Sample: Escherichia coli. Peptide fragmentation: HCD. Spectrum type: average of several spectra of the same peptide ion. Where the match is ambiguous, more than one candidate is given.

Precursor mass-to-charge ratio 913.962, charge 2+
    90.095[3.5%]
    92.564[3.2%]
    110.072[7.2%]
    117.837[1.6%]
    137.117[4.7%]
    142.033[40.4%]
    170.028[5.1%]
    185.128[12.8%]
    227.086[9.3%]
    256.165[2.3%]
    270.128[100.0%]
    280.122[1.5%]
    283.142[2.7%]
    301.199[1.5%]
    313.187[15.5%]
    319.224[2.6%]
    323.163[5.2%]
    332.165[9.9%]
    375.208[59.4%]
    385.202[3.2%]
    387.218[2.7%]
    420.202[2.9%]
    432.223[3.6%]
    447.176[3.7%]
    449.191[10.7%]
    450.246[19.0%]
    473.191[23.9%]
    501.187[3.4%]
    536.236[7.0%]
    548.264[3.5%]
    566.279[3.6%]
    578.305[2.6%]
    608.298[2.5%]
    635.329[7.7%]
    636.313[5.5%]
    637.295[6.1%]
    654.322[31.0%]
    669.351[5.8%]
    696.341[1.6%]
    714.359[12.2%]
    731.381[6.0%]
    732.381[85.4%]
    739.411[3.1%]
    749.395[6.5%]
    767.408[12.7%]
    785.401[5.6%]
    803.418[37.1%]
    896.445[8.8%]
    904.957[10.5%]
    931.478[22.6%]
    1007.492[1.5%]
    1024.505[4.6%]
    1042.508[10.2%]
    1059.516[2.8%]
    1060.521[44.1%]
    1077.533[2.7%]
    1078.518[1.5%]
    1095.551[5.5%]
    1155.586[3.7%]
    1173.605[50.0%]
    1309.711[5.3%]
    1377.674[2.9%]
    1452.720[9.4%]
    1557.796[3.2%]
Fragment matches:
b10: 1173.605
b9: 1060.521
y5: 654.322
y6: 767.408
p-H2O++: 904.957
b9-H2O: 1042.508
y6-H2O: 749.395
y5-NH3: 637.295
b6: 669.351
y5-H2O: 636.313
b10-H2O: 1155.586
y8: 1059.516
Likeliest peptide: LTLEDPVEYLYTSQR - 0.85
PTMs: none; Molecular formula: C82H127N19O28; Theoretical neutral mass: 1825.9098 Da; Intensity explained: 24%; Bonds covered: 4 of 14; Order not fixed by the main ion series: L1-P6, E8-Y9, Y11-R15